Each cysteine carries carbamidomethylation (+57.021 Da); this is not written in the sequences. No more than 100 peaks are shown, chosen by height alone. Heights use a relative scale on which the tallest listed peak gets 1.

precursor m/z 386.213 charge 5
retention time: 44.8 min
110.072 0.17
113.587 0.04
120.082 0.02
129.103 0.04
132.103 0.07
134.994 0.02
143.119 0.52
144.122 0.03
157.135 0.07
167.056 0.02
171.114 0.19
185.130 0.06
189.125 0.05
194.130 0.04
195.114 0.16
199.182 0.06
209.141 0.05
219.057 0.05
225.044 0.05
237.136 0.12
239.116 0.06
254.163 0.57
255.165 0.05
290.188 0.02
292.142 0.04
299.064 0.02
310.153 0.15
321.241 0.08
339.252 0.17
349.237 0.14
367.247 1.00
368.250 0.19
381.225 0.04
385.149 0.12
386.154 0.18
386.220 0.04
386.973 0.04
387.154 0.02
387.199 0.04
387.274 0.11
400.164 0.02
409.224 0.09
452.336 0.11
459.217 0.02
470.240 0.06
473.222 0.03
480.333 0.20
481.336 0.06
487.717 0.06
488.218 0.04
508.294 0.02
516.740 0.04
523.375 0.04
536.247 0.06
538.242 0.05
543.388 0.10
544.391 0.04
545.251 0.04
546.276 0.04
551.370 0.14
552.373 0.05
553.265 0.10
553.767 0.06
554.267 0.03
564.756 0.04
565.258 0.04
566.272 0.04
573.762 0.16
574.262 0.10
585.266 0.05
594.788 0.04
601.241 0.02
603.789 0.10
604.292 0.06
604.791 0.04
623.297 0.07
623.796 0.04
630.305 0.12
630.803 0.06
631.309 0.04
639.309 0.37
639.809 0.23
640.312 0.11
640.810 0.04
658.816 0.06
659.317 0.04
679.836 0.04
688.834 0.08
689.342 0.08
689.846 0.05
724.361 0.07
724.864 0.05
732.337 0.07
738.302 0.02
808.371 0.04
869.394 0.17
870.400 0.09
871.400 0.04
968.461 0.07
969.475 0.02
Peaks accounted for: 132.103 y1+; 189.125 y2+; 470.240 y5+; 585.266 y6+; 732.337 y7+; 869.394 y8+; 968.461 y9+; 553.265 y10++; 603.789 y11++; 639.309 y12++; 724.361 y14++; 254.163 b2+; 367.247 b3+; 480.333 b4+; 551.370 b5+; 171.114 y2-H2O+; 594.788 y11-H2O++; 630.305 y12-H2O++; 679.836 y13-H2O++; 237.136 b2-NH3+; 349.237 b3-H2O+; 339.252 a3+; 452.336 a4+; 523.375 a5+; 157.135 internal LA-CO; 185.130 internal LA; 239.116 internal TH; 292.142 internal ATH-H2O; 310.153 internal ATH; 400.164 internal HFD; 409.224 internal VATH; 110.072 immonium H; 120.082 immonium F; 255.165 b2+ iso1; 368.250 b3+ iso1; 481.336 b4+ iso1; 552.373 b5+ iso1; 553.767 y10++ iso1; 554.267 y10++ iso2; 604.292 y11++ iso1; 604.791 y11++ iso2; 630.803 y12-H2O++ iso1; 631.309 y12-H2O++ iso2; 639.809 y12++ iso1; 640.312 y12++ iso2; 640.810 y12++ iso3; 724.864 y14++ iso1; 870.400 y8+ iso1; 871.400 y8+ iso2
Rank 1: RPLLAVATHVHFDHSGGL, 99%
Mods: none
Formula: C87H135N27O23
Share of listed intensity explained: 65%
From protein: Acyl-coenzyme A thioesterase MBLAC2 (MBLAC2, Q68D91)
Protein positions: 75-92
Taxon: Homo sapiens
Residues whose order the peaks leave open: R1-P2, H14-G16

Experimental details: This sample is of Homo sapiens origin. Spectra were acquired by HCD fragmentation.